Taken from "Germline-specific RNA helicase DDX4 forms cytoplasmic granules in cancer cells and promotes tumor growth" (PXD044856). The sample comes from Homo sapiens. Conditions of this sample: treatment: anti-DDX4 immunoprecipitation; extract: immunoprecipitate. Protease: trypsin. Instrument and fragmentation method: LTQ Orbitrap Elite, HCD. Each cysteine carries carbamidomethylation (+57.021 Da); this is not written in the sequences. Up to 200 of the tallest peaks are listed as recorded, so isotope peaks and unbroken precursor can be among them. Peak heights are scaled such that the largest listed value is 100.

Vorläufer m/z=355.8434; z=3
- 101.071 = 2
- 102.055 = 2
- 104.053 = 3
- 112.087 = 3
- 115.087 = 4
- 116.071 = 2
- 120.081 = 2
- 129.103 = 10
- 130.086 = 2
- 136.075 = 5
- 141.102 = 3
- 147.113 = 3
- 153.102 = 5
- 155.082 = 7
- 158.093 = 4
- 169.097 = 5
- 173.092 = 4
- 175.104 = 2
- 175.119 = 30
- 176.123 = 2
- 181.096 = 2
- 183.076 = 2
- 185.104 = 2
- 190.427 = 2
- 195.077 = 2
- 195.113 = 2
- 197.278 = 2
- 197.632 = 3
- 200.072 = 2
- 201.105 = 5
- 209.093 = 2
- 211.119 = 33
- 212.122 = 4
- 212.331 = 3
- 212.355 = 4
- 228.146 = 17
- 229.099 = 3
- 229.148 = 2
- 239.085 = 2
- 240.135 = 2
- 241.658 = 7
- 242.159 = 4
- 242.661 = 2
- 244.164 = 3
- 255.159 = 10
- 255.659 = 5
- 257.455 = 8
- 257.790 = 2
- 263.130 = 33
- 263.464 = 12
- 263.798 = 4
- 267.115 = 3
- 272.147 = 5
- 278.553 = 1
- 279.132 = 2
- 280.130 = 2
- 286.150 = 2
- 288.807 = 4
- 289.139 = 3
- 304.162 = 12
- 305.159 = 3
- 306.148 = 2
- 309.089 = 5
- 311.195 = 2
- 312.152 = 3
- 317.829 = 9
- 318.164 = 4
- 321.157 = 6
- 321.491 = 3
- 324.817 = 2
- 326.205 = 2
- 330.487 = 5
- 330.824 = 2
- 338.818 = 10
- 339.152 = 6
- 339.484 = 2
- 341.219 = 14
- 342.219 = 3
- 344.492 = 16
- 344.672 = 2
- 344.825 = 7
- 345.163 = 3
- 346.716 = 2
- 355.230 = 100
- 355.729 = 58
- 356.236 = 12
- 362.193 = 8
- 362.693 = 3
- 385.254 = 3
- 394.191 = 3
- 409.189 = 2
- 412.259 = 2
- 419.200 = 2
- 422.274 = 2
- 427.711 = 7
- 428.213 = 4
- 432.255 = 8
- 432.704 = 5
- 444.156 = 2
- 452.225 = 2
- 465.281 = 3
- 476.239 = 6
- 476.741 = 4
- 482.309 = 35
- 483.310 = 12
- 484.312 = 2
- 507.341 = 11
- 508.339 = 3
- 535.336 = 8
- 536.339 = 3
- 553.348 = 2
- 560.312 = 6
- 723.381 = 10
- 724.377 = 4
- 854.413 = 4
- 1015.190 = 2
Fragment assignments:
m/z 175.12: y(1)
m/z 304.16: y(2)
m/z 723.38: y(5)
m/z 317.83: y(7)(3+)
m/z 362.19: y(5)(2+)
m/z 432.26: y(3)
m/z 427.71: y(6)(2+)
m/z 560.31: y(4)
m/z 476.24: y(7)(2+)
m/z 136.08: imm(Y)
m/z 272.15: y(4)-17(2+)
m/z 854.41: y(6)
m/z 476.74: y(7)(2+) isotope
m/z 318.16: y(7)(3+) isotope
m/z 428.21: y(6)(2+) isotope
m/z 158.09: y(1)-17
m/z 112.09: imm(R-17)
m/z 104.05: imm(M)
m/z 362.69: y(5)(2+) isotope
m/z 286.15: y(2)-18
m/z 419.20: y(6)-17(2+)
m/z 102.06: imm(E)
m/z 101.07: imm(Q)
m/z 176.12: y(1) isotope
m/z 195.08: b(2)-17
Likeliest peptide: NPMYQKER
Confidence: firm, 99%
Mods: none; Molecular formula: C45H72N14O14S; Calculated mass: 1064.5073 Da; Precursor error: +1.0 ppm; Backbone bonds with an ion: 7 of 7; Protein: Splicing factor, proline- and glutamine-rich (SFPQ, P23246); Residues: 467-474; Organism: Homo sapiens; Measured neutral mass: 1064.508 Da; Residues whose order the peaks leave open: none